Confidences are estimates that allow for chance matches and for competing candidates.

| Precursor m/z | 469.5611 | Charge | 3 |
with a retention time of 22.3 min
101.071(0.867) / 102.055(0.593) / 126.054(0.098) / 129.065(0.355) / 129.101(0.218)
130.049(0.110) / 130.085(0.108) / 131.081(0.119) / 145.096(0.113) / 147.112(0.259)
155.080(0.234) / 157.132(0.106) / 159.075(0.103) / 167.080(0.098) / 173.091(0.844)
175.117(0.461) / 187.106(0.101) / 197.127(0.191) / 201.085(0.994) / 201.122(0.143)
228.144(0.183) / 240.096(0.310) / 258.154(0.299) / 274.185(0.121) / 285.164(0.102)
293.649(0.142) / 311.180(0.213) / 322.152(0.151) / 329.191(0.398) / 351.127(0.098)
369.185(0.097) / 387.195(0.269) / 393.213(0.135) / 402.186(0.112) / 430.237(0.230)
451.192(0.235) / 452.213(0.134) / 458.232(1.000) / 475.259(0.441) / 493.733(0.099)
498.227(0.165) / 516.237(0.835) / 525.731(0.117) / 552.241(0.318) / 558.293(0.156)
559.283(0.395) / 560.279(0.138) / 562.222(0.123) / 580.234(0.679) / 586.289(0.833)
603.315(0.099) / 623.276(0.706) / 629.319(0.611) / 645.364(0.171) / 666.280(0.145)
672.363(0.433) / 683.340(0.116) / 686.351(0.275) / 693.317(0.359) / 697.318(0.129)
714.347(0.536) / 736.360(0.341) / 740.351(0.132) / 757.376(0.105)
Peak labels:
y1 +R 175.117
y2 +M[Oxidation] 322.152
y3 +E 451.192
y4 +E 580.234
y5 +L 693.317
b2 +RA 228.144
b3 +T 329.191
b4 +E 458.232
b5 +Q 586.289
b5^2 293.649
b6 +Q 714.347
y2-CH4SO 258.154
y3-CH4SO 387.195
y4-CH4SO 516.237
y4-H2O 562.222
y5-CH4SO 629.319
y6-CH4SO 757.376
y6-H2O^2 402.186
b3-H2O 311.180
b6-NH3 697.318
a4 430.237
a5 558.293
a6 686.351
imm Q 101.071
imm E 102.055
Call: RATEQQLEEM[Oxidation]R
Conf.: confident
Molecular formula: C55H95N19O22S | Monoisotopic mass: 1405.6620 Da | Precursor mass error: -0.4 ppm | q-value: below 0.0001 | Source protein: Myosin-9 (MYH9, A0A671YDP7) | Protein positions: 1554-1564 | Observed mass: 1405.661 Da | Order taken from the database: R1-A2

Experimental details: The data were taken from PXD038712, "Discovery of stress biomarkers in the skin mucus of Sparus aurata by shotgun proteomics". The sample material stems from Sparus aurata. The sample: material: skin mucus; treatment: hypoxia. The digesting enzyme was trypsin. The instrument in this experiment was Q Exactive.